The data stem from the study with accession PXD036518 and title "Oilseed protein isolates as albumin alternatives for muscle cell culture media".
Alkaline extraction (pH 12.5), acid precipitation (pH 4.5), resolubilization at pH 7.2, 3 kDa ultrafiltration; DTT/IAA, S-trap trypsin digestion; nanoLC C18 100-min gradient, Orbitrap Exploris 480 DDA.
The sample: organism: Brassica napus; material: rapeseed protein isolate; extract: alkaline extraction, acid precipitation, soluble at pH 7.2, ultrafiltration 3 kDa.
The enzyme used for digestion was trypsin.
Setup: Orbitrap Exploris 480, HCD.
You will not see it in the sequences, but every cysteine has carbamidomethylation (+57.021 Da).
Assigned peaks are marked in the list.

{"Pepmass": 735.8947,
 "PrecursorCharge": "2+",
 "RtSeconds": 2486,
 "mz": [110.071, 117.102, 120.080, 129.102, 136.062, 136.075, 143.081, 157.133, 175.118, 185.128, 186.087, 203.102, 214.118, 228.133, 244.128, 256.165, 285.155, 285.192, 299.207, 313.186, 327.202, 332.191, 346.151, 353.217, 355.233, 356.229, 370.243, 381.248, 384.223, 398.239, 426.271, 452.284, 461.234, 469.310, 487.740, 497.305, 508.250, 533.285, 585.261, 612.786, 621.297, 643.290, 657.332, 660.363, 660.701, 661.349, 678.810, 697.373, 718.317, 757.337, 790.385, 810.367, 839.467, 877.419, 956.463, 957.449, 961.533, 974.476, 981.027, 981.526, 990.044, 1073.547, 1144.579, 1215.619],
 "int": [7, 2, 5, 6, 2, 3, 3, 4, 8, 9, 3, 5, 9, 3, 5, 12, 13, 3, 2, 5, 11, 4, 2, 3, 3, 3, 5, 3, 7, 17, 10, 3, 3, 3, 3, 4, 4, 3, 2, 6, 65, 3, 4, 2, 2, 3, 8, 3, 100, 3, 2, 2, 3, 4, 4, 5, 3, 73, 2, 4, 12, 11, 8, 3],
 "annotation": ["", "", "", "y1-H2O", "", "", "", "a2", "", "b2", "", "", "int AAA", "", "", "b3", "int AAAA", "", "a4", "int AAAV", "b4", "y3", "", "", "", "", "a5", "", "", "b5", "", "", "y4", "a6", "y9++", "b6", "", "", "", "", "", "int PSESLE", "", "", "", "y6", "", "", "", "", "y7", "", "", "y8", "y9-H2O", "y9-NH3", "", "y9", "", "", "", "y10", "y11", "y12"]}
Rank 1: LAAAAVPSESLENAK
Conf.: firm
PTMs: none | Calculated mass: 1469.7726 Da | Matched intensity: 42% | Backbone bonds with an ion: 10 of 14 | Measured neutral mass: 1469.775 Da